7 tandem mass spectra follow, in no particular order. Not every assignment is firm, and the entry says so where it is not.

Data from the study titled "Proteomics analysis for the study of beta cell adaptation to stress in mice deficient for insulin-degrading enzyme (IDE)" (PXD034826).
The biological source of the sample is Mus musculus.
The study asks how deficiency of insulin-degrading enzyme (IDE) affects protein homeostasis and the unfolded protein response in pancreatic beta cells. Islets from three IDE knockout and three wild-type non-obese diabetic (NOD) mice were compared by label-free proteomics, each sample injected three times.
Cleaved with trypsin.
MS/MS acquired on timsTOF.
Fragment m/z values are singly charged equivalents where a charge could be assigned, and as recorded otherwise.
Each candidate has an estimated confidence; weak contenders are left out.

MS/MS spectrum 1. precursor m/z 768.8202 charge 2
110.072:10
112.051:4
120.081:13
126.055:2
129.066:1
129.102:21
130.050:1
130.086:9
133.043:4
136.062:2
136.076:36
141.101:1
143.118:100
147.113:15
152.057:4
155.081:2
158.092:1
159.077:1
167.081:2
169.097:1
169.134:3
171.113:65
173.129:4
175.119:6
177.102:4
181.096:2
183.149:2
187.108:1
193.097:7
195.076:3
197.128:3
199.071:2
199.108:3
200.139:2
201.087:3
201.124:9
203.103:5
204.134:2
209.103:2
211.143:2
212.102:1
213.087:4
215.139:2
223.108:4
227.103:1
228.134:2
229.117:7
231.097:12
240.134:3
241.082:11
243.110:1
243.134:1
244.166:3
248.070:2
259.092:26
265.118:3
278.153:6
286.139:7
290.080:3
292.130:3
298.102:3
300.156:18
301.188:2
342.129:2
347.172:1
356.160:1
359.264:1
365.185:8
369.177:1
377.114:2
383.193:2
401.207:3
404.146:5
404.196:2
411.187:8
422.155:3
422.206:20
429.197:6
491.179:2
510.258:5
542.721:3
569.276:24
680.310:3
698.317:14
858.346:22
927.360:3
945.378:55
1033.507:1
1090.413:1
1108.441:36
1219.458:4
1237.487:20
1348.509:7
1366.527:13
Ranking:
1. AVEEYSC[Carbamidomethyl]EFGSMK (near certain)
Calculated monoisotopic mass: 1535.6272 Da
Bond coverage: 11 of 12
From protein: Solute carrier family 25 member 3 (Slc25a3, Q8VEM8)
Protein's organism: Mus musculus
Annotation:
* 120.081 = imm. F
* 129.102 = y1-H2O
* 130.086 = y1-NH3
* 133.043 = imm. C(cam)
* 136.076 = imm. Y
* 143.118 = a2
* 147.113 = y1
* 171.113 = b2
* 201.124 = VE-CO internal
* 229.117 = VE internal
* 231.097 = EE-CO internal
* 241.082 = EE-H2O internal
* 248.070 = SC[Carbamidomethyl] internal
* 259.092 = EE internal
* 278.153 = y2
* 290.080 = C[Carbamidomethyl]E internal
* 292.130 = FGS internal
* 300.156 = b3
* 347.172 = y3-H2O
* 365.185 = y3
* 377.114 = SC[Carbamidomethyl]E internal
* 404.146 = EEY-H2O internal
* 404.196 = y4-H2O
* 411.187 = b4-H2O
* 422.155 = EEY internal
* 422.206 = y4
* 429.197 = b4
* 569.276 = y5
* 680.310 = y6-H2O
* 698.317 = y6
* 858.346 = y7
* 927.360 = y8-H2O
* 945.378 = y8
* 1108.441 = y9
* 1237.487 = y10
* 1348.509 = y11-H2O
* 1366.527 = y11

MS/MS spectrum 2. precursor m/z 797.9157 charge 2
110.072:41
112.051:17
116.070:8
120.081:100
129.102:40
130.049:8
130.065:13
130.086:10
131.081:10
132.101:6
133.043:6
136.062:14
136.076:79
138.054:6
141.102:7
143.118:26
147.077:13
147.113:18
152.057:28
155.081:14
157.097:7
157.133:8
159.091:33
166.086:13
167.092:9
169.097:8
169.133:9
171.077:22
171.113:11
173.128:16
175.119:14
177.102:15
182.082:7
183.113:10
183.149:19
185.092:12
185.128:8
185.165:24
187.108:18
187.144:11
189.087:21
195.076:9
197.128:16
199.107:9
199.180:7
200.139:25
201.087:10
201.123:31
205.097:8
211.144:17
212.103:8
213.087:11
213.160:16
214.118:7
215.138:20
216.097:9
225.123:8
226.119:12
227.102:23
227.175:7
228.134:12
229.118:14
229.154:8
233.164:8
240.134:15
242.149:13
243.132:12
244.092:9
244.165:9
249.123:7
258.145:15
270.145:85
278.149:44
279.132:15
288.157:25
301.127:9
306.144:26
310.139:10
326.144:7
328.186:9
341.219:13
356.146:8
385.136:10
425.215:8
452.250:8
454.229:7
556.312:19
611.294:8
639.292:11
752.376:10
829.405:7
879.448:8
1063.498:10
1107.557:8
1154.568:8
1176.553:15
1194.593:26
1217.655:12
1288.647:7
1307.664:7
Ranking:
1. STVLSLDWHPNNVL (near certain)
Calculated monoisotopic mass: 1593.8151 Da
Bond coverage: 7 of 13
Annotation:
* 110.072 = imm. H
* 132.101 = y1
* 159.091 = imm. W
* 171.077 = b2-H2O
* 189.087 = b2
* 213.160 = y2-H2O
* 270.145 = b3-H2O
* 288.157 = b3
* 328.186 = y3-NH3
* 556.312 = y5
* 879.448 = y7
* 1107.557 = y9
* 1194.593 = y10
* 1307.664 = y11

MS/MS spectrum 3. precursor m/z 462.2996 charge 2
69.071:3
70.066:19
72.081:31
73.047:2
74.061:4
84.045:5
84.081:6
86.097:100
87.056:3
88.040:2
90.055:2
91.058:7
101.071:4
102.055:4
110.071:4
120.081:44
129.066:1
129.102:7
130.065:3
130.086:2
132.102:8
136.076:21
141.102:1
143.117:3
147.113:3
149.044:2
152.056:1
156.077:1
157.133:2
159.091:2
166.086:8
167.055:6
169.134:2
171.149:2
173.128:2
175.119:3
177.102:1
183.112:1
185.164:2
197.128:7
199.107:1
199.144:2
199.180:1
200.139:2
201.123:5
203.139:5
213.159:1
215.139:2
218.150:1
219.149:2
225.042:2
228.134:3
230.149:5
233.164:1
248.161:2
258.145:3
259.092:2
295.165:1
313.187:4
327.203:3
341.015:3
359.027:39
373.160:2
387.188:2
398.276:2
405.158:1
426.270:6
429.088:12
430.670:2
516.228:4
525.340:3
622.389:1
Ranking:
1. VVNIVPVIA (likely)
Annotation:
* 70.066 = imm. P
* 72.081 = imm. V
* 86.097 = imm. L/I
* 87.056 = imm. N
* 90.055 = y1
* 171.149 = a2
* 199.144 = b2
* 203.139 = y2
* 313.187 = b3
* 327.203 = VNI internal
* 398.276 = a4
* 426.270 = b4
* 525.340 = b5
* 622.389 = b6

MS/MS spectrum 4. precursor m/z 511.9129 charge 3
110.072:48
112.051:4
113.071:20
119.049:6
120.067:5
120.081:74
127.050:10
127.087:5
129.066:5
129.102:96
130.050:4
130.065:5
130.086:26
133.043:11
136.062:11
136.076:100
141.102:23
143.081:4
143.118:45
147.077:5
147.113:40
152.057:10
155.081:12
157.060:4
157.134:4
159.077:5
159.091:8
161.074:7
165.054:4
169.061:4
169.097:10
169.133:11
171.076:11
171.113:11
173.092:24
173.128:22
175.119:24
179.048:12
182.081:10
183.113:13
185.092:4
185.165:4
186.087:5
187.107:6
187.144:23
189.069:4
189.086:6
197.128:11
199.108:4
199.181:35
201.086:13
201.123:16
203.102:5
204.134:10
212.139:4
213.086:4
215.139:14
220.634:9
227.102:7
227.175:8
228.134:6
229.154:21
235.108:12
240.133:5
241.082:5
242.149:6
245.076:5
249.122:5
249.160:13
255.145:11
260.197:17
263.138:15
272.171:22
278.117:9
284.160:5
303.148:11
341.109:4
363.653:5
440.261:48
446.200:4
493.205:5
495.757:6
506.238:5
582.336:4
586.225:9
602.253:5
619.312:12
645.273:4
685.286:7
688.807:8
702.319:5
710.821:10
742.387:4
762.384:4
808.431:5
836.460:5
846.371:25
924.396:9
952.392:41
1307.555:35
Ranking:
1. ILTGSSEPEAAPAPR with a calcium ion in place of two protons (+37.947 Da); the site is not settled (very likely)
From protein: ProSAAS (Pcsk1n, Q9QXV0)
Protein's organism: Mus musculus
Annotation:
* 175.119 = y1
* 199.181 = a2
* 220.634 = y4 2+
* 227.175 = b2
* 255.145 = y2-NH3
* 272.171 = y2
* 440.261 = y4
* 506.238 = precursor-NH3 3+
* 582.336 = y6
* 645.273 = y13-H2O 2+
* 710.821 = y14 2+
* 808.431 = y8
* 924.396 = a9
* 952.392 = b9
* 1307.555 = y13

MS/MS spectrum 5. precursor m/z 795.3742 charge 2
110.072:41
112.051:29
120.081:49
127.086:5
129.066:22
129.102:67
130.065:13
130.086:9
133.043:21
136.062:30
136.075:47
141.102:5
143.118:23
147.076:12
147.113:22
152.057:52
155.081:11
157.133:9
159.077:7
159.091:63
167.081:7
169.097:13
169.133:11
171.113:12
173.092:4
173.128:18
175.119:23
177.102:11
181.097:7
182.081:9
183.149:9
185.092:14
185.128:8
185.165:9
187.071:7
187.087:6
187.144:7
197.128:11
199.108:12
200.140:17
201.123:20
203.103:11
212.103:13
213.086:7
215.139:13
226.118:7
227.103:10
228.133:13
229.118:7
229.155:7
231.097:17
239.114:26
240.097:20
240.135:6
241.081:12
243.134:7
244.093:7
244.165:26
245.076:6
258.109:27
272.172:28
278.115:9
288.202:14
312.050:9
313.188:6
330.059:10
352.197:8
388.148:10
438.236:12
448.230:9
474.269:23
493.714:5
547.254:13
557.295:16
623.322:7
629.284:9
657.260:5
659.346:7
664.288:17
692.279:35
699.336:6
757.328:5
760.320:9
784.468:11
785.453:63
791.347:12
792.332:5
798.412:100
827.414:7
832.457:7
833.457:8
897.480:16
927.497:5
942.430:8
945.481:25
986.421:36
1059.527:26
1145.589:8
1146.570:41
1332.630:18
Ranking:
1. EQWSNC[Carbamidomethyl]PTIGQ[Deamidated]IR (near certain)
Calculated monoisotopic mass: 1588.7304 Da
Bond coverage: 8 of 12
From protein: Cathepsin B (Ctsb, P10605)
Protein's organism: Mus musculus
Annotation:
* 133.043 = imm. C(cam)
* 159.091 = imm. W
* 175.119 = y1
* 240.097 = b2-H2O
* 241.081 = b2-NH3
* 258.109 = b2
* 288.202 = y2
* 474.269 = y4
* 785.453 = y7
* 945.481 = y8
* 1059.527 = y9
* 1146.570 = y10
* 1332.630 = y11

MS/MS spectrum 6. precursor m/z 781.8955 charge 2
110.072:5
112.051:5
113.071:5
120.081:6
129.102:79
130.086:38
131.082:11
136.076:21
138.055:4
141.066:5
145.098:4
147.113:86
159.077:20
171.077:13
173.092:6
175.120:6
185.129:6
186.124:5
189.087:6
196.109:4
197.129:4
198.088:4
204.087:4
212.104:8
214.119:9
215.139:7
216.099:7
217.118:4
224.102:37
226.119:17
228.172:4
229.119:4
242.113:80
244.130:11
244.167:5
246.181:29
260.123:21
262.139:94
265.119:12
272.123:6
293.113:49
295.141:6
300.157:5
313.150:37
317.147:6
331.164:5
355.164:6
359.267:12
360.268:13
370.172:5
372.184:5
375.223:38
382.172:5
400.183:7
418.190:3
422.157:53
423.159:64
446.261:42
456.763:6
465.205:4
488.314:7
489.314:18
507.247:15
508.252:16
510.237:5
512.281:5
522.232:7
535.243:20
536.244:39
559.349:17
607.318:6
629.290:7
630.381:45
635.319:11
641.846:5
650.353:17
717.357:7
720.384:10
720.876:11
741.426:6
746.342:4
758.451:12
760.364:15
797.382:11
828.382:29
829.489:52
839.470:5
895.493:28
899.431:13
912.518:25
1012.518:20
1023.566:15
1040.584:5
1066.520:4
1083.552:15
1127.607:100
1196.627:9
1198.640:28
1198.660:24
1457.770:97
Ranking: no reliable match

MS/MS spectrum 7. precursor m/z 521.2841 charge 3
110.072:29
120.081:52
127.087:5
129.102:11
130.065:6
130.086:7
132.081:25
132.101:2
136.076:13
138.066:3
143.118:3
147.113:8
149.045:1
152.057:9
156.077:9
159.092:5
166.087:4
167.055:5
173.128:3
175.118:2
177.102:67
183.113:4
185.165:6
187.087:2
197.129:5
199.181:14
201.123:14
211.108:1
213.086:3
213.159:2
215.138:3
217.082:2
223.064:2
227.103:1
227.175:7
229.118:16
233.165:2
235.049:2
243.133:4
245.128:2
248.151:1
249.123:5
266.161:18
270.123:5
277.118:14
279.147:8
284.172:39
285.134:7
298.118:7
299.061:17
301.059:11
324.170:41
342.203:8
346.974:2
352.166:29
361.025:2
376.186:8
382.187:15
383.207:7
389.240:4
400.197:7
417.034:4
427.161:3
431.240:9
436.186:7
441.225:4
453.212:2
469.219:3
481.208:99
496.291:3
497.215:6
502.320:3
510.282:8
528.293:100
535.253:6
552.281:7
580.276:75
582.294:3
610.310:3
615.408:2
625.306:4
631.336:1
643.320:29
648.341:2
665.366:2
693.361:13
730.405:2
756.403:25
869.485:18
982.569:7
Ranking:
1. [Carbamidomethyl]-FFEVILIDPFHK (likely)
Annotation:
* 110.072 = imm. H
* 120.081 = imm. F
* 129.102 = y1-H2O
* 130.086 = y1-NH3
* 147.113 = y1
* 177.102 = a1
* 185.165 = VI-CO internal
* 199.181 = IL-CO internal
* 201.123 = EV-CO internal
* 211.108 = EV-H2O internal
* 213.086 = DP internal
* 213.159 = VI internal
* 227.175 = IL internal
* 229.118 = EV internal
* 245.128 = PF internal
* 249.123 = FE-CO internal
* 266.161 = y2-H2O
* 277.118 = FE internal
* 284.172 = y2
* 285.134 = FH internal
* 324.170 = a2
* 342.203 = EVI internal
* 352.166 = b2
* 376.186 = FEV internal
* 382.187 = PFH internal
* 431.240 = y3
* 453.212 = a3
* 481.208 = b3
* 497.215 = DPFH internal
* 510.282 = y4-H2O
* 528.293 = y4
* 552.281 = a4
* 580.276 = b4
* 625.306 = y5-H2O
* 643.320 = y5
* 665.366 = a5
* 693.361 = b5
* 756.403 = y6
* 869.485 = y7
* 982.569 = y8